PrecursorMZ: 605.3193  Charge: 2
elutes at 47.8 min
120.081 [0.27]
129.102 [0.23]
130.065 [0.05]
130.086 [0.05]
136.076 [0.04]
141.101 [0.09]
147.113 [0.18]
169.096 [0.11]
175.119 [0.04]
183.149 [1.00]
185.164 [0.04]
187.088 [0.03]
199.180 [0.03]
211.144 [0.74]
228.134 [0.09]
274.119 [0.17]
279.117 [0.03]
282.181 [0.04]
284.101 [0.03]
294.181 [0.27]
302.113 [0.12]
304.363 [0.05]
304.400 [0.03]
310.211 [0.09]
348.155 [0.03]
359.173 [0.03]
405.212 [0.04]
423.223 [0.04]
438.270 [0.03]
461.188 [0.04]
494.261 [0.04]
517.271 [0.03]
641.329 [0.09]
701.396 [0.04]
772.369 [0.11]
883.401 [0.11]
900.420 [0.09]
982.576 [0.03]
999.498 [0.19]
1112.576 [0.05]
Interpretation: PLVQMFAEFK
Probability correct: 0.99
Other possibilities: none
Formula: C58H88N12O14S; Mass error: -1.9 ppm; Explained intensity: 79%; Cleavages seen: 9 of 9
Fragment matches: F immonium = 120.081 | y1-18 = 129.102 | y1-17 = 130.086 | y1 = 147.113 | a2 = 183.149 | b2 = 211.144 | int(VQ) = 228.134 | int(MF) = 279.117 | y2 = 294.181 | b3 = 310.211 | int(FAE) = 348.155 | int(VQM) = 359.173 | y3-18 = 405.212 | y3 = 423.223 | b4 = 438.270 | y4 = 494.261 | y5 = 641.329 | y6 = 772.369 | y7-17 = 883.401 | y7 = 900.420 | y8 = 999.498 | y9 = 1112.576

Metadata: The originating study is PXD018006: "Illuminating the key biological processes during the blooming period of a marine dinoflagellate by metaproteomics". organism=Prorocentrum donghaiense. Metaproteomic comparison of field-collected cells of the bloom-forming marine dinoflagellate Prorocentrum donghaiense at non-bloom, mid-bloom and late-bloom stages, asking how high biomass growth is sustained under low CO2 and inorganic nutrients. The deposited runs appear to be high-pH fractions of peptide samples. Sample details: material: cells (field phytoplankton); setting: coastal sea, dinoflagellate bloom area; extract: tryptic peptides, high-pH reversed-phase fraction. Enzyme used for proteolysis: trypsin. Tandem mass spectra were obtained on Q Exactive HF by means of HCD fragmentation.